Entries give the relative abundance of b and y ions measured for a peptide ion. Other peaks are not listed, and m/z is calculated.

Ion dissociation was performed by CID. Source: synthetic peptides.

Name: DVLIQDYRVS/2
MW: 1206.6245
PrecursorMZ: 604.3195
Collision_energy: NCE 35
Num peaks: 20
205.1183 7 y2
215.1026 14 b2
328.1867 46 b3
361.2194 14 y3
384.1878 3 y6(2+)
441.2708 50 b4
497.2718 35 y8(2+)
502.2640 81 b8(2+)
524.2827 17 y4
546.8060 12 y9(2+)
551.7982 100 b9(2+)
569.3293 12 b5
639.3097 31 y5
684.3563 9 b6
767.3682 100 y6
847.4196 10 b7
880.4523 40 y7
993.5364 16 y8
1003.5208 42 b8
1102.5891 5 b9

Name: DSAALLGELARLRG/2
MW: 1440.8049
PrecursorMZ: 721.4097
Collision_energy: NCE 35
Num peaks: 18
274.1034 2 b3
345.1405 5 b4
458.2245 3 b5
492.8011 2 y9(2+)
549.3011 2 b11(2+)
571.3086 2 b6
572.3627 2 y5
584.8617 4 y11(2+)
605.8431 1 b12(2+)
620.3802 4 y12(2+)
628.3301 4 b7
663.8962 100 y13(2+)
683.8937 14 b13(2+)
685.4468 9 y6
757.3727 1 b8
871.5108 3 y8
984.5949 2 y9
1097.6790 3 y10

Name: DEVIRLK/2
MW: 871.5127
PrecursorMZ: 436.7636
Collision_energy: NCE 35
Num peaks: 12
147.1128 4 y1
245.0768 80 b2
260.1969 5 y2
307.1689 1 b5(2+)
314.7289 45 y5(2+)
344.1452 21 b3
379.2502 62 y6(2+)
416.2980 34 y3
529.3820 100 y4
613.3304 11 b5
628.4504 93 y5
726.4145 18 b6

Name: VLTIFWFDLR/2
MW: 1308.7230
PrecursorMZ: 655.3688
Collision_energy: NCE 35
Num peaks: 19
213.1598 10 b2
288.2030 20 y2
314.2074 14 b3
403.2299 18 y3
427.2915 24 b4
442.2267 11 y6(2+)
498.7687 14 y7(2+)
549.2925 21 y8(2+)
550.2984 45 y4
574.3599 25 b5
605.8346 27 y9(2+)
736.3777 61 y5
760.4392 17 b6
883.4461 100 y6
907.5076 11 b7
996.5302 21 y7
1022.5346 14 b8
1097.5779 55 y8
1135.6187 20 b9

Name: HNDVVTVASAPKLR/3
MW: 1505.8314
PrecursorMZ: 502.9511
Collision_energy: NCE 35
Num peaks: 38
175.1190 4 y1
208.6526 1 y3(2+)
252.1091 9 b2
257.1790 24 y4(2+)
283.1401 4 b5(2+)
288.2030 7 y2
292.6976 8 y5(2+)
333.6639 12 b6(2+)
336.2136 18 y6(2+)
367.1360 6 b3
371.7321 37 y7(2+)
383.1981 19 b7(2+)
416.2980 13 y3
418.7167 27 b8(2+)
421.2664 20 y8(2+)
462.2327 11 b9(2+)
466.2045 23 b4
471.7902 9 y9(2+)
497.7513 3 b10(2+)
513.3508 99 y4
521.3244 9 y10(2+)
565.2729 26 b5
570.8586 15 y11(2+)
584.3879 27 y5
610.3251 4 b12(2+)
628.3721 49 y12(2+)
666.3206 38 b6
666.8671 17 b13(2+)
671.4199 74 y6
685.3936 100 y13(2+)
742.4570 59 y7
765.3890 22 b7
836.4261 8 b8
841.5254 9 y8
923.4581 3 b9
942.5731 9 y9
994.4952 2 b10
1041.6415 2 y10

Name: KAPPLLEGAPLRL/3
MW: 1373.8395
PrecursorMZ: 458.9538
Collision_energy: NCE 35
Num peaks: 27
200.1394 3 b2
249.6736 27 y4(2+)
285.1921 4 y5(2+)
288.2030 3 y2
297.1921 1 b3
310.7101 13 b6(2+)
313.7029 5 y6(2+)
375.2314 22 b7(2+)
378.2242 14 y7(2+)
394.2449 5 b4
401.2871 4 y3
403.7422 17 b8(2+)
434.7662 7 y8(2+)
439.2607 74 b9(2+)
487.7871 2 b10(2+)
498.3398 100 y4
507.3289 20 b5
569.3770 9 y5
588.3610 5 y11(2+)
620.4130 21 b6
622.3797 14 b12(2+)
623.8795 4 y12(2+)
626.3984 38 y6
749.4556 11 b7
755.4410 7 y7
806.4771 10 b8
877.5142 7 b9

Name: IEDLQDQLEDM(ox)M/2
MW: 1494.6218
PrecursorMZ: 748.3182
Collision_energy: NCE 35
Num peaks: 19
243.1339 4 b2
297.0937 10 y2
358.1609 13 b3
412.1207 32 y3
471.2449 15 b4
541.1633 39 y4
599.3035 93 b5
654.2473 100 y5
714.3304 33 b6
782.3059 24 y6
842.3890 87 b7
897.3328 78 y7
955.4731 74 b8
1025.3915 21 y8
1084.5157 53 b9
1138.4755 6 y9
1199.5426 16 b10
1253.5024 1 y10
1346.5780 10 b11

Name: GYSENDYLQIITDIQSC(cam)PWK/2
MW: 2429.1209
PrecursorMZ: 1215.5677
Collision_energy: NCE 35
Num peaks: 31
430.2449 10 y3
590.2755 6 y4
666.2366 3 b6
677.3076 16 y5
744.8794 1 y12(2+)
805.3661 19 y6
829.2999 6 b7
918.4502 22 y7
940.4666 2 y15(2+)
942.3840 10 b8
997.4880 2 y16(2+)
1033.4772 30 y8
1062.0093 1 y17(2+)
1070.4425 12 b9
1105.5254 6 y18(2+)
1134.5248 88 y9
1183.5266 38 b10
1187.0570 2 y19(2+)
1247.6089 100 y10
1296.6107 21 b11
1360.6930 51 y11
1397.6583 7 b12
1488.7516 38 y12
1512.6853 9 b13
1601.8356 23 y13
1625.7693 9 b14
1753.8279 5 b15
1764.8989 9 y14
1840.8600 3 b16
1879.9259 3 y15
1993.9688 1 y16

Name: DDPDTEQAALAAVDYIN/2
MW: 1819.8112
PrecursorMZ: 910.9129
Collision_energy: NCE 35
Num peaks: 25
409.2082 4 y3
443.1409 2 b4
524.2351 34 y4
544.1885 3 b5
623.3035 31 y5
673.2311 9 b6
694.3406 61 y6
765.3777 89 y7
801.2897 8 b7
872.3268 27 b8
878.4618 53 y8
943.3640 48 b9
949.4989 20 y9
1020.5360 10 y10
1056.4480 100 b10
1127.4851 91 b11
1148.5946 12 y11
1198.5222 55 b12
1277.6372 4 y12
1297.5907 94 b13
1378.6849 1 y13
1412.6176 8 b14
1575.6809 10 b15
1590.7646 2 y15
1688.7650 3 b16

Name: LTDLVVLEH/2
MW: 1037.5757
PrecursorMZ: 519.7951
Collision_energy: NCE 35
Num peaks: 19
156.0768 1 y1
215.1390 28 b2
249.1396 3 y4(2+)
285.1194 8 y2
330.1660 23 b3
355.2158 7 y6(2+)
398.2034 35 y3
412.7292 2 y7(2+)
443.2500 36 b4
463.2531 8 y8(2+)
497.2718 100 y4
542.3184 43 b5
596.3402 63 y5
641.3868 19 b6
709.4243 17 y6
754.4709 11 b7
824.4512 88 y7
883.5135 3 b8
925.4989 9 y8

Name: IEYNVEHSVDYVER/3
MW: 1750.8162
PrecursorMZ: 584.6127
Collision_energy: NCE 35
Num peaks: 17
175.1190 1 y1
243.1339 8 b2
304.1616 2 y2
403.2299 4 y3
502.7434 2 y8(2+)
520.2402 2 b4
536.2589 4 b9(2+)
566.2933 13 y4
567.2647 20 y9(2+)
616.7990 6 y10(2+)
619.3086 2 b5
673.8204 10 y11(2+)
681.3203 5 y5
724.8383 2 b12(2+)
755.3521 100 y12(2+)
819.8734 19 y13(2+)
867.4207 1 y7

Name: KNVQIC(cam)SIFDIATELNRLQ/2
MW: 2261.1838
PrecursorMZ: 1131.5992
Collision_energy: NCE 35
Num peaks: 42
342.2136 2 b3
416.2616 4 y3
470.2722 2 b4
530.3045 8 y4
583.3562 8 b5
586.8171 2 y10(2+)
603.3028 2 b10(2+)
643.3886 20 y5
695.3634 1 b12(2+)
716.8934 2 y12(2+)
743.3868 6 b6
760.4094 1 y13(2+)
772.4312 16 y6
830.4189 6 b7
840.4247 1 y14(2+)
866.9506 2 b15(2+)
873.4789 35 y7
896.9667 2 y15(2+)
923.9720 1 b16(2+)
943.5030 23 b8
944.5160 61 y8
960.9960 2 y16(2+)
1002.0226 31 b17(2+)
1010.5302 3 y17(2+)
1057.6000 100 y9
1058.5646 68 b18(2+)
1067.5516 17 y18(2+)
1090.5714 18 b9
1172.6270 30 y10
1205.5983 54 b10
1318.6824 24 b11
1319.6954 71 y11
1389.7195 14 b12
1432.7794 18 y12
1490.7672 7 b13
1519.8115 30 y13
1619.8098 12 b14
1679.8422 46 y14
1732.8938 7 b15
1792.9261 20 y15
1846.9368 3 b16
1920.9847 9 y16

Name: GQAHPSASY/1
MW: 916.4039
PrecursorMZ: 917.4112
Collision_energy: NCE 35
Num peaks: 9
394.1833 100 b4
427.1823 1 y4
491.2361 6 b5
524.2351 53 y5
578.2681 15 b6
649.3052 56 b7
661.2940 21 y6
732.3311 24 y7
736.3373 50 b8